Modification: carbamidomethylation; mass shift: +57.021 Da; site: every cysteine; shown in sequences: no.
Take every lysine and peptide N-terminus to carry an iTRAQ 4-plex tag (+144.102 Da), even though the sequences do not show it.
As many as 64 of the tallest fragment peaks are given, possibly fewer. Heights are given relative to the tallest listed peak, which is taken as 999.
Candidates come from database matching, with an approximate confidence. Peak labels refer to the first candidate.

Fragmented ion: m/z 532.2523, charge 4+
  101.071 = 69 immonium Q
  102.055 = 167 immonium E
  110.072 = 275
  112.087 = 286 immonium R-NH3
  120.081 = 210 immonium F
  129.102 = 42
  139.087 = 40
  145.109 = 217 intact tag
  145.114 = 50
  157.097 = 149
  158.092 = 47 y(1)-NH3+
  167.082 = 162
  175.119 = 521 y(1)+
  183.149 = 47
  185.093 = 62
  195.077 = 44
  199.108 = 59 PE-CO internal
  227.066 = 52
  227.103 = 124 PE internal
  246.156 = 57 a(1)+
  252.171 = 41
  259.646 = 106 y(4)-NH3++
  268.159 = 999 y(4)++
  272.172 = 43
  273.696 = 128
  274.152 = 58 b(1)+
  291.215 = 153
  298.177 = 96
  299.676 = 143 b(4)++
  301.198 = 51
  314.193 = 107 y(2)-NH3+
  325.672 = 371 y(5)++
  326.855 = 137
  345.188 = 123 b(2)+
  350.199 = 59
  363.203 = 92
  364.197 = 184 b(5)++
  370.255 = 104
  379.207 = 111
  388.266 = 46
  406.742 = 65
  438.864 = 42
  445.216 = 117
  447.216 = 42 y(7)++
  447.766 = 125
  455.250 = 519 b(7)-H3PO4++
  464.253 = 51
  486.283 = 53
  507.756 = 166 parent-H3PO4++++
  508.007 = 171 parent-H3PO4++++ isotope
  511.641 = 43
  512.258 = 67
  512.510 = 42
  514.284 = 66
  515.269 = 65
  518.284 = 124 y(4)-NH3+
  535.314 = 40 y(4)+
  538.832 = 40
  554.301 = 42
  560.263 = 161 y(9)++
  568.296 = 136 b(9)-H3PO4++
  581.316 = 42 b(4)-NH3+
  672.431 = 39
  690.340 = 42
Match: EAPRELS[Phospho]PEQDDGFRR - 0.99
Chemical formula: C83[13C]3H137N27[15N]O33P
Backbone bonds with an ion: 9 of 15
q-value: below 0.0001
Protein match: HEAT repeat-containing protein 6 (Heatr6, Q6P1G0)

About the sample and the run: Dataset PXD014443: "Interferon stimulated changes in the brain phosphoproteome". Biological source: Mus musculus. The sample: material: primary astrocytes; extract: singly phosphorylated peptides; fraction: 2. Proteins were cut into peptides with trypsin. The peptides were measured on Q Exactive.